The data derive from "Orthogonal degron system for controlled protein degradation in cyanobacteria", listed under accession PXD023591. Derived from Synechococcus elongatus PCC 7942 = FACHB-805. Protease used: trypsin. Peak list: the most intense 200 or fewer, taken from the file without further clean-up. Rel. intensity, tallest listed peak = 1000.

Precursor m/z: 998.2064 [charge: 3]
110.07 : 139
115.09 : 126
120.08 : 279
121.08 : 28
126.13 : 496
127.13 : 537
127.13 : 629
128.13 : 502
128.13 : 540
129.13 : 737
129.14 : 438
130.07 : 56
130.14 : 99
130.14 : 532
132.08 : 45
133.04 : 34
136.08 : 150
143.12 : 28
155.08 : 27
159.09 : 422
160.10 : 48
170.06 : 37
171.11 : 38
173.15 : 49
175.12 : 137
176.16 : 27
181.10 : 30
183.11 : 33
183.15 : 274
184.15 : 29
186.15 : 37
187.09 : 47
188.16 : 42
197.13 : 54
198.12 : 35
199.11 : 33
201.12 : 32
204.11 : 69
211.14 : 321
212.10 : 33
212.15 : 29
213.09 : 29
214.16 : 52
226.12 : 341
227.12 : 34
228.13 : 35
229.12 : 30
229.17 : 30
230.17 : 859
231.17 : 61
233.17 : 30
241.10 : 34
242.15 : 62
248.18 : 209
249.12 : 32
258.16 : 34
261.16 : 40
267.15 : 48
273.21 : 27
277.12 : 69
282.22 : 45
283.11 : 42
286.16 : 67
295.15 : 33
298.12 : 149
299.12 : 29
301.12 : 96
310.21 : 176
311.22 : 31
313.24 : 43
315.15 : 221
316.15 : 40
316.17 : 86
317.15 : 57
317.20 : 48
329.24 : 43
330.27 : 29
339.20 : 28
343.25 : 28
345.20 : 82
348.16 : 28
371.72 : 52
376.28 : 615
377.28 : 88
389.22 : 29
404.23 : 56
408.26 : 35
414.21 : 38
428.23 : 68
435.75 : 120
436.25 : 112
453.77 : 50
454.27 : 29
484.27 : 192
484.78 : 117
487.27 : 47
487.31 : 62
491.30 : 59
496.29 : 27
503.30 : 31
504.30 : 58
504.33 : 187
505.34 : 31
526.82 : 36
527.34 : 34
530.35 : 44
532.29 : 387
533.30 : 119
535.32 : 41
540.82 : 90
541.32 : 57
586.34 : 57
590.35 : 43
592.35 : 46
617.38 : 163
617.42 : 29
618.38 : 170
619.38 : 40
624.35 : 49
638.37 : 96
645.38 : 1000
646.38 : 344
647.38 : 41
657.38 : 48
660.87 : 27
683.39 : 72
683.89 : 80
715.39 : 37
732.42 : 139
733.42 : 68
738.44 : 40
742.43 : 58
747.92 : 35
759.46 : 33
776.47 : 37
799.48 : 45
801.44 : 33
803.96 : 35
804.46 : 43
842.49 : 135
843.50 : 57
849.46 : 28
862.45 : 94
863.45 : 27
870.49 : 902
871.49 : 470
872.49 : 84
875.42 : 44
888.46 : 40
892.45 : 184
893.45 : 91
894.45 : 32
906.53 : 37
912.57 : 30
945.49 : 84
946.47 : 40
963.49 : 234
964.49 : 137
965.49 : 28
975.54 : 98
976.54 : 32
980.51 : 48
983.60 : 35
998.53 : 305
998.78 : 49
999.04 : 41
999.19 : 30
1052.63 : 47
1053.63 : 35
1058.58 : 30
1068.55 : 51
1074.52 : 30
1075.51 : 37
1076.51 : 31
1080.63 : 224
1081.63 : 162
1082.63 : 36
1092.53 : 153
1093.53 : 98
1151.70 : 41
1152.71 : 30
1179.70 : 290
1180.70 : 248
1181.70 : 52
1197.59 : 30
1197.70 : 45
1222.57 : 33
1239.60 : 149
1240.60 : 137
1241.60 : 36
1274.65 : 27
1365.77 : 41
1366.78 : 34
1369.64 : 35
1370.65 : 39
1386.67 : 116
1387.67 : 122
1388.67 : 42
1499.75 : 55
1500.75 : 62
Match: [+229.1629]-SSQLPQPLVWQLFFEAC[+57.0215]NNQK[+229.1629]
Estimated confidence: 0.90
Modified residues: a TMT 6/10/11-plex tag on the N-terminus, carbamidomethylation on C17 and a TMT 6/10/11-plex tag on K21 | Elemental formula: C131[13C]8H212N32[15N]2O37S | Theoretical neutral mass: 2991.5682 Da | Precursor mass error: +9.7 ppm | Explained intensity: 76% | Backbone bonds with an ion: 19 of 20 | Observed mass: 2991.597 Da | Stretches of unproven order: P7-L8
Peak assignments: 376.28 [y1]; 504.33 [y2]; 618.38 [y3]; 732.42 [y4]; 892.45 [y5]; 963.49 [y6]; 1092.53 [y7]; 1239.60 [y8]; 1386.67 [y9]; 1499.75 [y10]; 317.20 [b1]; 404.23 [b2]; 532.29 [b3]; 645.38 [b4]; 742.43 [b5]; 870.49 [b6]; 1080.63 [b8]; 1179.70 [b9]; 1365.77 [b10]; 487.31 [y2-NH3]; 715.39 [y4-NH3]; 875.42 [y5-NH3]; 946.47 [y6-NH3]; 1074.52 [y7-H2O]; 1075.51 [y7-NH3]; 1222.57 [y8-NH3]; 1369.64 [y9-NH3]; 504.30 [a3]; 617.38 [a4]; 842.49 [a6]; 1052.63 [a8]; 1151.70 [a9]; 183.15 [internal-LP-CO]; 198.12 [internal-PQ-CO]; 211.14 [internal-LP]; 214.16 [internal-QL-CO]; 226.12 [internal-PQ]; 233.17 [internal-LF-CO]; 242.15 [internal-QL]; 249.12 [internal-FE-CO]; 258.16 [internal-VW-CO]; 261.16 [internal-LF]; 267.15 [internal-FF-CO]; 277.12 [internal-FE]; 286.16 [internal-VW]; 295.15 [internal-FF]; 310.21 [internal-PLV]; 315.15 [internal-WQ]; 339.20 [internal-QLP]; 348.16 [internal-FEA]; 389.22 [internal-QLF]; 414.21 [internal-VWQ]; 428.23 [internal-WQL]; 436.25 [internal-LPQP]; 496.29 [internal-PLVW]; 535.32 [internal-PQPLV]; 624.35 [internal-PLVWQ]; 120.08 [F immonium]; 133.04 [C(cam) immonium]; 159.09 [W immonium]; 230.17 [intact tag]; 126.13 [reporter]; 127.13 [reporter]; 127.13 [reporter]; 128.13 [reporter]; 128.13 [reporter]; 129.13 [reporter]; 129.14 [reporter]; 130.14 [reporter]; 130.14 [reporter]; 121.08 [F immonium M+1]; 160.10 [W immonium M+1]; 184.15 [internal-LP-CO M+1]; 212.15 [internal-LP M+1]; 227.12 [internal-PQ M+1]; 231.17 [intact tag M+1]; 311.22 [internal-PLV M+1]; 316.15 [internal-WQ M+1]; 377.28 [y1 M+1]; 505.34 [y2 M+1]; 533.30 [b3 M+1]; 619.38 [y3 M+1]; 646.38 [b4 M+1]; 647.38 [b4 M+2]; 733.42 [y4 M+1]; 843.50 [a6 M+1]; 871.49 [b6 M+1]; 872.49 [b6 M+2]; 893.45 [y5 M+1]; 964.49 [y6 M+1]; 965.49 [y6 M+2]; 1053.63 [a8 M+1]; 1076.51 [y7-NH3 M+1]; 1081.63 [b8 M+1]; 1082.63 [b8 M+2]; 1093.53 [y7 M+1]; 1152.71 [a9 M+1]; 1180.70 [b9 M+1]; 1181.70 [b9 M+2]; 1240.60 [y8 M+1]; 1241.60 [y8 M+2]; 1366.78 [b10 M+1]; 1370.65 [y9-NH3 M+1]; 1387.67 [y9 M+1]; 1388.67 [y9 M+2]; 1500.75 [y10 M+1]